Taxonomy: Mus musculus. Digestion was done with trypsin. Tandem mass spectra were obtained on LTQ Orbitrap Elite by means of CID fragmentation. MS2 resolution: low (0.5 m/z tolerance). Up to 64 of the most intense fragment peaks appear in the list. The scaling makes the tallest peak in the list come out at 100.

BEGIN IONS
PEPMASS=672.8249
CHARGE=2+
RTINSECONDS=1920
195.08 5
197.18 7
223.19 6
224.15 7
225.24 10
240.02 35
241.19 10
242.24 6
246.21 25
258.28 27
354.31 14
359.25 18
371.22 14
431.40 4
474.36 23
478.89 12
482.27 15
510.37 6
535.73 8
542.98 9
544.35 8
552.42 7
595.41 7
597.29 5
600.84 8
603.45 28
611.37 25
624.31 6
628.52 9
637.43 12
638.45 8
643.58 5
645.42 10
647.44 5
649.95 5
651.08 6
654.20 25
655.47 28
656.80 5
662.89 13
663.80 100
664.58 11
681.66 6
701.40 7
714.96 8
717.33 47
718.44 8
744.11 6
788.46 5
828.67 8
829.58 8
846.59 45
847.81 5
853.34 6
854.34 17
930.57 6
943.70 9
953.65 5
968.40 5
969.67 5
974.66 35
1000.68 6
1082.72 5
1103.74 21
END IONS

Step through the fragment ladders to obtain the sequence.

The precursor ion (m/z 672.8249, charge 2+) has a neutral mass of 1343.635 Da.

Stepping through the y ions from the C-terminus, beginning from water plus a proton (19.018):
y2 246.21: +227.19 = possibly A + R, or K/Q + V, or L/I + N (order not shown)
y3 359.25: +113.04 = L/I
y4 474.36: +115.11 = D
y5 603.45: +129.09 = E
y6 717.33: +113.88 = N
y7 846.59: +129.26 = E
y8 974.66: +128.07 = K/Q
y9 1103.74: +129.08 = E
From the final y ion to the full peptide (MH+): 240.90 = possibly K/Q + L/I (order not shown)

Starting from a proton (1.007), the b series reads from the N-terminus:
b ion 371.22: +370.21 = a gap, left open
b ion 628.52: +257.30 = possibly A + W, or C(+57.02) + P, or E + K/Q, or R + T (order not shown)

These singly charged ions give only part of the sequence: [240.90 Da]E(K/Q)ENEDL[227.19 Da]. L = Leu or Ile.

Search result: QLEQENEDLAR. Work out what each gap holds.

QL weighs 241.143, for the gap of 240.90.
AR weighs 227.138, for the gap of 227.19.
The whole peptide comes to 1343.632 Da, against 1343.635 measured.

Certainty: almost certain
Peak assignments:
mz,ion
246.21,y2
359.25,y3
474.36,y4
603.45,y5
717.33,y6
846.59,y7
974.66,y8
1103.74,y9
552.42,y9(2+)
371.22,b3
628.52,b5
224.15,b2-18
225.24,b2-17
354.31,b3-17
482.27,b4-17
611.37,b5-17
853.34,b7-18
854.34,b7-17
968.40,b8-18
1082.72,b9-17
663.80,parent-18(2+)
718.44,y6+i